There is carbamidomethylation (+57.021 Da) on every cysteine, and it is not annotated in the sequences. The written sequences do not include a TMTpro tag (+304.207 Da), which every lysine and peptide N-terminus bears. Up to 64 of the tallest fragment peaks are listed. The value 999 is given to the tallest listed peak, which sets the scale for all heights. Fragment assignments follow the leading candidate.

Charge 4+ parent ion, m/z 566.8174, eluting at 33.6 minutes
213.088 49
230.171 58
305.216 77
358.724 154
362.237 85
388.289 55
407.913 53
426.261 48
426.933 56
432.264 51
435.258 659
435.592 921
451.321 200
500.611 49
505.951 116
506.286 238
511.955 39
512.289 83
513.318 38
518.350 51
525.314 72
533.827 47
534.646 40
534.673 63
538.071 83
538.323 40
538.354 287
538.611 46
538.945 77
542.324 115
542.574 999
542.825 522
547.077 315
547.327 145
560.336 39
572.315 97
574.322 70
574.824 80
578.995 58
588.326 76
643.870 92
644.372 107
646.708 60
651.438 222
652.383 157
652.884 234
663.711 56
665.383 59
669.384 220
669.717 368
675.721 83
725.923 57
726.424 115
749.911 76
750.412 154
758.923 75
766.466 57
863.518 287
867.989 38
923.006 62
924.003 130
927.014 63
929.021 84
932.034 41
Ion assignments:
305.216	intact tag
358.724	b_4^2
362.237	b_1
432.264	y_5^2
451.321	y_1
525.314	b_7-NH3^2
533.827	b_7^2
538.354	y_2
538.611	b_12^3
538.945	b_12^3 M+1
542.324	parent-H3PO4^4
560.336	b_3
651.438	y_3
652.383	b_10-H3PO4^2
652.884	b_10-H3PO4^2 M+1
725.923	y_11-H3PO4^2
766.466	y_4
863.518	y_5
Best candidate: GPTRPPRPGT[Phospho]PDLSK (near certain, 99%)
Modifications: phosphorylation on T10; Molecular formula: C84[13C]14H165N24[15N]4O30P; Monoisotopic mass: 2263.2335 Da; Backbone bonds with an ion: 9 of 14; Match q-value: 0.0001; Protein match: WD repeat-containing protein 7 (Wdr7, Q920I9); Species: Mus musculus; Order not shown by the fragments: P2-T3, P5-R7, P8-T10

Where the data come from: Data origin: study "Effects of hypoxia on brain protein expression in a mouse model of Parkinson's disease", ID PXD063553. The specimen is from Mus musculus. Substantia nigra lysed in urea/SDS EPPS buffer, reduced, alkylated, SP3 cleanup, Lys-C/trypsin digestion, TMTpro labelling and pooling; Fe-NTA phosphopeptide enrichment, flow-through for total proteome with basic reversed-phase fractionation; Orbitrap Fusion Lumos/Eclipse LC-MS/MS. Experimental condition: strain: C57BL/6J; material: substantia nigra; extract: phosphopeptide enrichment (Fe-NTA); method: TMTpro multiplex, Orbitrap LC-MS/MS; mixed conditions: alpha-synuclein monomer or preformed fibril injection, normoxia (21% oxygen) or hypoxia (11% oxygen). Proteolysis was carried out with trypsin. Fragmentation: HCD.